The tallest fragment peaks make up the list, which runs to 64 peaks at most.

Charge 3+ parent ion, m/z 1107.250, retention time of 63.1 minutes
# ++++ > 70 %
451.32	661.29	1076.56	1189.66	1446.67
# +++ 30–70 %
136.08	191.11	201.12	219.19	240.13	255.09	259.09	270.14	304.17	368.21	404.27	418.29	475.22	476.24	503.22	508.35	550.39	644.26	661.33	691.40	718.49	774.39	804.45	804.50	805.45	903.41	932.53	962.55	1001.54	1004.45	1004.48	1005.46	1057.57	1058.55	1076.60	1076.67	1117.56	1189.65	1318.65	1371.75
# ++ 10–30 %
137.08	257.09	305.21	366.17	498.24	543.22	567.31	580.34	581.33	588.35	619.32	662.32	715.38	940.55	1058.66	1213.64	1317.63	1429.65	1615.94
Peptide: (+304.21)-VASELQSGIVTVSAQVEAELTELPMEER (strong)
Mods: an iTRAQ 8-plex tag on the N-terminus
Molecular formula: C135[13C]7H239N36[15N]O51S
Calculated mass: 3318.7172 Da
Bond coverage: 11 of 27
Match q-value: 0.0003
Peak annotations:
305.21  tag ion
644.26  y5-NH3
661.29  y5
691.40  b4
774.39  y6
903.41  y7
932.53  b6
1001.54  b7-H2O
1004.48  y8
1076.60  b8
1117.56  y9
1189.66  b9
1317.63  y11
1429.65  y12-NH3
1446.67  y12

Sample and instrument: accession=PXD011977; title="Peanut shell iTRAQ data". organism=Arachis hypogaea. Experimental condition: run type: fraction series; material: shell; extract: high-pH reversed-phase peptide fraction; itraq channels: mixed treatment conditions. Enzyme used for proteolysis: trypsin. Instrument: TripleTOF 5600.